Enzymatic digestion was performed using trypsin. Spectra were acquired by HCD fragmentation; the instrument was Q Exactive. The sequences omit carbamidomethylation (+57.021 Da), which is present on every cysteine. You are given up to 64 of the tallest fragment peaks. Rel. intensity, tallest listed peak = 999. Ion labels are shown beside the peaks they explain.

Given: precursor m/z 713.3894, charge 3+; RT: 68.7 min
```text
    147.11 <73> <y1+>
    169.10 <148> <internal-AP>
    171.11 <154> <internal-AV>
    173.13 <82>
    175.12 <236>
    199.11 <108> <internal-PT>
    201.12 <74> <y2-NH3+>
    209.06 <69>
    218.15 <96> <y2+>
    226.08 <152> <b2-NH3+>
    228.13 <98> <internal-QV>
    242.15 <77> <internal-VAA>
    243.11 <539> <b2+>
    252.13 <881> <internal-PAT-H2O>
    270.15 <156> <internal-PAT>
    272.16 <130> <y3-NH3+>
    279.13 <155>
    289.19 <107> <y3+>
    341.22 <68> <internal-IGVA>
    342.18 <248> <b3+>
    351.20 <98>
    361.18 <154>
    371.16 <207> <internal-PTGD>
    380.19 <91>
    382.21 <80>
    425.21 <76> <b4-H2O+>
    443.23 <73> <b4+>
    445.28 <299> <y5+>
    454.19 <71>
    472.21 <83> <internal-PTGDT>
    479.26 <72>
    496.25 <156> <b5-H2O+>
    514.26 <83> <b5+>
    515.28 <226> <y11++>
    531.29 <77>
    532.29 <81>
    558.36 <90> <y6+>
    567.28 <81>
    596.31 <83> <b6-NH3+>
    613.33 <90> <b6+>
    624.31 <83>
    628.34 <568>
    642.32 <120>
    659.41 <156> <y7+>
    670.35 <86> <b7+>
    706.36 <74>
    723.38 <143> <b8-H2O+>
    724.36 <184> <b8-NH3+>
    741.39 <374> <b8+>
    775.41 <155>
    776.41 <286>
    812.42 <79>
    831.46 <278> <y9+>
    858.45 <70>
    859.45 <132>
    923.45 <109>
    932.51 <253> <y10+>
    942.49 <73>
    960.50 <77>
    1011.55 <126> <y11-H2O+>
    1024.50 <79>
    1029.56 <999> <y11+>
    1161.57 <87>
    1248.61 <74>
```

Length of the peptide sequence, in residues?
Length: 23 residues.

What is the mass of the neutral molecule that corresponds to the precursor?
It is 2137.146 Da, since (m/z − 1.00728) × 3 gives that value.

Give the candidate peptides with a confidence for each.
NQVTAVGAPATVPTGDTIGVAAK
ID confidence: firm

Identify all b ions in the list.
b2, b3, b4, b5, b6, b7 and b8.

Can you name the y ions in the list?
y1, y2, y3, y5, y6, y7, y9, y10 and y11.

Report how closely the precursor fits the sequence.
theoretical_mz=713.3866; error=+4.0 ppm.